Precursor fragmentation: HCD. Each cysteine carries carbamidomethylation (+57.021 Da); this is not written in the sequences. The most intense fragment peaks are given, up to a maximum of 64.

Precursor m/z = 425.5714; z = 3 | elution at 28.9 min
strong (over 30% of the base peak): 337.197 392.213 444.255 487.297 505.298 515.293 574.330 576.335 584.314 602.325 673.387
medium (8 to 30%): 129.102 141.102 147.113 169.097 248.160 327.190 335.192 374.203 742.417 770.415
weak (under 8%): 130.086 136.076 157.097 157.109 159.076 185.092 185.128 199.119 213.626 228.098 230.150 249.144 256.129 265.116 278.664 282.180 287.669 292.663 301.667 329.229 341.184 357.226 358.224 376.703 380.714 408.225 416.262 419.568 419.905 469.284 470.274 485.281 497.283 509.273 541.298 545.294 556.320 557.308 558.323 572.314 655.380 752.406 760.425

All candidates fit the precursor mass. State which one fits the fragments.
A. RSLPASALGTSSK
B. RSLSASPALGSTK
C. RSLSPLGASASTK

Chosen: B (RSLSASPALGSTK). Matches (b and y ions) = 2 for A, 16 for B and 5 for C.

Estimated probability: 99%
Explained peaks: y1-H2O 129.102, y1-NH3 130.086, int. PA-CO 141.102, y1 147.113, int. SP-CO 157.097, int. SA 159.076, int. PA 169.097, int. SP 185.092, int. AL 185.128, b4-H2O++ 213.626, y2-H2O 230.150, y2 248.160, b5-H2O++ 249.144, int. ASP 256.129, int. PAL 282.180, b6-H2O++ 292.663, b6++ 301.667, a3 329.229, y3 335.192, y7++ 337.197, b7-H2O++ 341.184, b3 357.226, y4-H2O 374.203, b8-H2O++ 376.703, y8++ 380.714, y4 392.213, a4 416.262, parent-H2O+++ 419.568, parent-H2O+++ 13C 419.905, b4 444.255, a5 487.297, b5-H2O 497.283, y5 505.298, b5 515.293, y6-H2O 558.323, a6 574.330, y6 576.335, b6-H2O 584.314, b6 602.325, y7-H2O 655.380, y7 673.387, a8 742.417, b8-H2O 752.406, y8 760.425, b8 770.415